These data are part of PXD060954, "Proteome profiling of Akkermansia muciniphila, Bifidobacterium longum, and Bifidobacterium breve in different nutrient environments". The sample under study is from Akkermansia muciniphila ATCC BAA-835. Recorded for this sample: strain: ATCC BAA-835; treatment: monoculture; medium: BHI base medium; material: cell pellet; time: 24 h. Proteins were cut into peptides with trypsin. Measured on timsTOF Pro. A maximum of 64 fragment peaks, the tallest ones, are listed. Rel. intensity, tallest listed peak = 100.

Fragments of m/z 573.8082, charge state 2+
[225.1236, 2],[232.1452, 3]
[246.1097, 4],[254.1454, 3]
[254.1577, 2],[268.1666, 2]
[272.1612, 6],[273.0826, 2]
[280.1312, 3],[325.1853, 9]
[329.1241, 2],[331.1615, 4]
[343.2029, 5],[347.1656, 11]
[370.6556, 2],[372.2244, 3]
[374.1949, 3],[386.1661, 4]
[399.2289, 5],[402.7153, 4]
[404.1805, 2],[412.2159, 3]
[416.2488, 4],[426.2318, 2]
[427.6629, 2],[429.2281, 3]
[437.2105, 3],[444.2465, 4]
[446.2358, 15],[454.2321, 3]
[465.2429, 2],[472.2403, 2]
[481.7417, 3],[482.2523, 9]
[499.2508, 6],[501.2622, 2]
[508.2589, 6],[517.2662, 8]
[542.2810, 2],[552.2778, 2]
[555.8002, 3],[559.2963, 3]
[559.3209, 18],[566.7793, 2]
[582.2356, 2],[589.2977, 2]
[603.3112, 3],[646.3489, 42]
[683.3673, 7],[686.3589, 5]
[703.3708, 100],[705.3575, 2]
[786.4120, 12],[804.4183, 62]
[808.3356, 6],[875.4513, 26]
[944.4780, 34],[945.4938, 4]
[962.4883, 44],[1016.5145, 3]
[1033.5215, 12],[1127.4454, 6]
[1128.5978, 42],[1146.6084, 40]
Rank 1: LASATGSIVDGR
How sure: 99%
Modified residues: none; Formula: C47H83N15O18; Precursor mass error: -1.9 ppm; Explained intensity: 77%; Backbone bonds with an ion: 9 of 11; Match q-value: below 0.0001; Taxon: Akkermansia muciniphila; Measured neutral mass: 1145.602 Da
Annotated peaks:
[225.1236, 2] n/a,[232.1452, 3] n/a
[246.1097, 4] internal TGS,[254.1454, 3] b3-H2O+
[254.1577, 2] n/a,[268.1666, 2] n/a
[272.1612, 6] b3+,[273.0826, 2] n/a
[280.1312, 3] n/a,[325.1853, 9] b4-H2O+
[329.1241, 2] n/a,[331.1615, 4] internal ASAT
[343.2029, 5] b4+,[347.1656, 11] y3+
[370.6556, 2] n/a,[372.2244, 3] n/a
[374.1949, 3] n/a,[386.1661, 4] n/a
[399.2289, 5] n/a,[402.7153, 4] y8++
[404.1805, 2] n/a,[412.2159, 3] n/a
[416.2488, 4] a5+,[426.2318, 2] b5-H2O+
[427.6629, 2] n/a,[429.2281, 3] y9-H2O++
[437.2105, 3] n/a,[444.2465, 4] b5+
[446.2358, 15] y4+,[454.2321, 3] n/a
[465.2429, 2] n/a,[472.2403, 2] n/a
[481.7417, 3] y10++,[482.2523, 9] n/a
[499.2508, 6] n/a,[501.2622, 2] b6+
[508.2589, 6] y11-H2O++,[517.2662, 8] y11++
[542.2810, 2] n/a,[552.2778, 2] n/a
[555.8002, 3] n/a,[559.2963, 3] n/a
[559.3209, 18] y5+,[566.7793, 2] n/a
[582.2356, 2] n/a,[589.2977, 2] n/a
[603.3112, 3] n/a,[646.3489, 42] y6+
[683.3673, 7] b8-H2O+,[686.3589, 5] y7-NH3+
[703.3708, 100] y7+,[705.3575, 2] n/a
[786.4120, 12] y8-H2O+,[804.4183, 62] y8+
[808.3356, 6] n/a,[875.4513, 26] y9+
[944.4780, 34] y10-H2O+,[945.4938, 4] n/a
[962.4883, 44] y10+,[1016.5145, 3] y11-NH3+
[1033.5215, 12] y11+,[1127.4454, 6] n/a
[1128.5978, 42] n/a,[1146.6084, 40] parent+